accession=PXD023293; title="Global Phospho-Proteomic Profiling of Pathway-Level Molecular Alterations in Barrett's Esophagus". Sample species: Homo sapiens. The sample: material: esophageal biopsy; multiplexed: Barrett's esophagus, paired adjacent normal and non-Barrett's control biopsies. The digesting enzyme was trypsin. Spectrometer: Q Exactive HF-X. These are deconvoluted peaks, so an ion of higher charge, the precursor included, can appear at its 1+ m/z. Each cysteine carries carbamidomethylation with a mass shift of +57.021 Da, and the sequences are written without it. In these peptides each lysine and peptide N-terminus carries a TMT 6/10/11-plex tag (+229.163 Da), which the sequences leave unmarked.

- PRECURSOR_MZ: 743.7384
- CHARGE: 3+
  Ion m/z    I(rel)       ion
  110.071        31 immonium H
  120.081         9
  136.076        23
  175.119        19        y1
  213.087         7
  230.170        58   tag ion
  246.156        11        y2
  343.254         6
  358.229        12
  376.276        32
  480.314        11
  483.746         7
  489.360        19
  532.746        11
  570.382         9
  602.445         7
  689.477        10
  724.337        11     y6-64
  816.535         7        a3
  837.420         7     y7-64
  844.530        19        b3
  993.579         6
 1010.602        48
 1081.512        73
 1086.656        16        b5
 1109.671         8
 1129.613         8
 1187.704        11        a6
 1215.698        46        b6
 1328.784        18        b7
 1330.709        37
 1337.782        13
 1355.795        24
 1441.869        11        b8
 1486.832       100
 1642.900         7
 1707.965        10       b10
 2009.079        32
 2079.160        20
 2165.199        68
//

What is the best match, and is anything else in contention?
KQELEEILHEM(ox)EAR 98%

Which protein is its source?
Myosin-11 (MYH11, P35749), residues 917 to 930.